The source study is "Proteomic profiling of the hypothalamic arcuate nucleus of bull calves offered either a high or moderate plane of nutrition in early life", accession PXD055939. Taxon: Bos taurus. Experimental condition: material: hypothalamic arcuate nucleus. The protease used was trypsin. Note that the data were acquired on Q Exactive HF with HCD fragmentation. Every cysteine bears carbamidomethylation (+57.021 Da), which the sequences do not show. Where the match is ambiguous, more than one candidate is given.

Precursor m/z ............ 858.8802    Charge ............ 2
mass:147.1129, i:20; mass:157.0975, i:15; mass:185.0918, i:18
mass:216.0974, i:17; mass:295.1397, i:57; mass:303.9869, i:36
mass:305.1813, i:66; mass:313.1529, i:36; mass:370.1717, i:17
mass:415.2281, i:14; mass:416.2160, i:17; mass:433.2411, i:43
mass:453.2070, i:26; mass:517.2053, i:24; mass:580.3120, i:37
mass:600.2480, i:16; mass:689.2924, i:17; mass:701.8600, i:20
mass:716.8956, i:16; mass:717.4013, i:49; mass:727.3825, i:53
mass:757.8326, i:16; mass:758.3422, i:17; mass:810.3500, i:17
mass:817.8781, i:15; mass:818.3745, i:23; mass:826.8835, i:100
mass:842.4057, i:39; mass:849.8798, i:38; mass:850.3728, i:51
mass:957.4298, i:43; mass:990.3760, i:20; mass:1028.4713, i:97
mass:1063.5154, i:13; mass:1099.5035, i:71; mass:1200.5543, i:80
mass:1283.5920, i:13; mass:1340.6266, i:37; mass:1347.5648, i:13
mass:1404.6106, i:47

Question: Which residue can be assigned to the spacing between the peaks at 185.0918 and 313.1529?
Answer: It works out to 128.0611, which fits glutamine (Q) (residue mass 128.0586).

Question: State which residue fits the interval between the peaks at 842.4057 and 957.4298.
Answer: The observed gap, 115.0241, agrees with the residue mass of aspartate (D), 115.0269.

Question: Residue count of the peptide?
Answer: 16 amino acid residues.

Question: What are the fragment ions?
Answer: 147.1129 y1; 305.1813 y3; 433.2411 y4; 580.3120 y5; 727.3825 y6; 842.4057 y7; 957.4298 y8; 1028.4713 y9; 1099.5035 y10; 1200.5543 y11; 1404.6106 y13; 810.3500 y15++; 185.0918 b2; 313.1529 b3; 370.1717 b4; 517.2053 b5; 689.2924 b7; 990.3760 b10; 415.2281 y4-H2O; 416.2160 y4-NH3; 1283.5920 y12-CH4SO; 757.8326 y14-H2O++; 295.1397 b3-H2O; 453.2070 b5-CH4SO; 600.2480 b6-H2O; 157.0975 a2; 826.8835 precursor-CH4SO++; 849.8798 precursor-H2O++; 850.3728 precursor-NH3++; 216.0974 SQ internal

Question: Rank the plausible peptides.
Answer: {"PSQGM[+15.9949]TAADDFFQGTK": "secure"}

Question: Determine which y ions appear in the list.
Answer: y1, y3, y4, y5, y6, y7, y8, y9, y10, y11, y13 and y15.

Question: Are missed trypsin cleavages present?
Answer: Zero.